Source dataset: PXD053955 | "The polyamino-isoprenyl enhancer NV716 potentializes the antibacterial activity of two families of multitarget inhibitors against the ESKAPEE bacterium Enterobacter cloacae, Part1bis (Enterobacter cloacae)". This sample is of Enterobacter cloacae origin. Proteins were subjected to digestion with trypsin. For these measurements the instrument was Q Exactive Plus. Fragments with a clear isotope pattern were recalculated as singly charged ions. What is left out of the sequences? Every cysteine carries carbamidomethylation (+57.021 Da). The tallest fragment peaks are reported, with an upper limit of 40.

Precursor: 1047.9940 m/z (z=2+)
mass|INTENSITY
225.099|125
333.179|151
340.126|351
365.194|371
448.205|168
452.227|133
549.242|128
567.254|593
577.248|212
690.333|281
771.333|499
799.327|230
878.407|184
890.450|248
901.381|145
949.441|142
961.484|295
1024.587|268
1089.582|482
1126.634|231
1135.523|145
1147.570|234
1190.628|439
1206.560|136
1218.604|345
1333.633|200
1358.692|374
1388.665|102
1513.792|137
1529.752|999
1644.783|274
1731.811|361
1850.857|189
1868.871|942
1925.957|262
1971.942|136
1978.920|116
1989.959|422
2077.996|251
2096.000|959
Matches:
1) AQHNDPVDAWASIIEDADK [98%]
Chemical formula: C90H135N25O33 | Precursor error: +3.8 ppm | Explained intensity: 28% | Backbone bonds with an ion: 11 of 18 | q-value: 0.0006 | Species: Enterobacter cloacae | Precursor neutral mass: 2093.973 Da
Peak assignments: 333.18 = y(3), 448.21 = y(4), 577.25 = y(5), 690.33 = y(6), 890.45 = y(8), 961.48 = y(9), 1147.57 = y(10), 1218.60 = y(11), 1333.63 = y(12), 1529.75 = y(14), 1644.78 = y(15)